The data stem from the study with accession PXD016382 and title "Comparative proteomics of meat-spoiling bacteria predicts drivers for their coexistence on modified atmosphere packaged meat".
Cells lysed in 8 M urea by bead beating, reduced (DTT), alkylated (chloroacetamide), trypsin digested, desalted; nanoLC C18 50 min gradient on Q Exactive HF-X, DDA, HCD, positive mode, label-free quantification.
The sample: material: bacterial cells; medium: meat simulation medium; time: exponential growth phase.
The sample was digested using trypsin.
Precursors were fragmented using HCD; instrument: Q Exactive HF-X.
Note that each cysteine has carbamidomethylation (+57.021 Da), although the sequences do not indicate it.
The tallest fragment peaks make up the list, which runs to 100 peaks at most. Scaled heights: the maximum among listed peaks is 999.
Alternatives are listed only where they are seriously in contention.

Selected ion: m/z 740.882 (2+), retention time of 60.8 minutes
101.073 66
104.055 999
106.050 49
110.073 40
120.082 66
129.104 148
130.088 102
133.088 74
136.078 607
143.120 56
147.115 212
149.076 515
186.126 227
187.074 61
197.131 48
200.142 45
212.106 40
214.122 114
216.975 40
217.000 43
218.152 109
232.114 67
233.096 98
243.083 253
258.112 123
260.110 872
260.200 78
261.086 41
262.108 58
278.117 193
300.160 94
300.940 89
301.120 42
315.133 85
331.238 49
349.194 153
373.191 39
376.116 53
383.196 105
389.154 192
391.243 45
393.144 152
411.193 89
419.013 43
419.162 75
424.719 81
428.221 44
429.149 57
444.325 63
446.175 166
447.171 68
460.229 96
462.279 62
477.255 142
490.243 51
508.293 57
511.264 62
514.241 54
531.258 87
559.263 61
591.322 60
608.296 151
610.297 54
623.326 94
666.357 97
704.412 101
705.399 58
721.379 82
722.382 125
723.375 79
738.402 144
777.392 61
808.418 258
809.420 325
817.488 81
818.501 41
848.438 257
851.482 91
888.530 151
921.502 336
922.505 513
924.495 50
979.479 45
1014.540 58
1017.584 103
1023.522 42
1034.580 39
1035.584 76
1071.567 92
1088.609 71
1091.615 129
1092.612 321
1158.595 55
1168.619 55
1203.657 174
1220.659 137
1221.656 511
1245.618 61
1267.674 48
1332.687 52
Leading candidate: YNDAEALMELALK
Certainty: high
Mods: none
Chemical formula: C65H105N15O22S
Calculated monoisotopic mass: 1479.7279 Da
Protein match: N5-carboxyaminoimidazole ribonucleotide synthase (purK, A0AAW8RAD9)
Taxon: Carnobacterium divergens
Neutral mass: 1479.749 Da
Stretches of unproven order: Y1-N2, M8-E9
Fragment annotation: 104.055 [immonium M], 129.104 [y1-H2O+], 130.088 [y1-NH3+], 136.078 [immonium Y], 147.115 [y1+], 260.110 [b2-H2O+], 260.200 [y2+], 261.086 [b2-NH3+], 278.117 [b2+], 301.120 [internal-NDA], 331.238 [y3+], 376.116 [b3-NH3+], 393.144 [b3+], 444.325 [y4+], 446.175 [b4-H2O+], 704.412 [y6+], 817.488 [y7+], 888.530 [y8+], 1017.584 [y9+], 1071.567 [y10-NH3+], 1088.609 [y10+], 1203.657 [y11+]
Probable second peptide in the scan: MQEGILSLMQMAK/2 at m/z 740.37, with 218.152 [y2+], 349.194 [y3+], 389.154 [b3+], 477.255 [y4+], 559.263 [b5+], 608.296 [y5+], 721.379 [y6+], 808.418 [y7+], 921.502 [y8+], 1034.580 [y9+], 1091.615 [y10+], 1220.659 [y11+]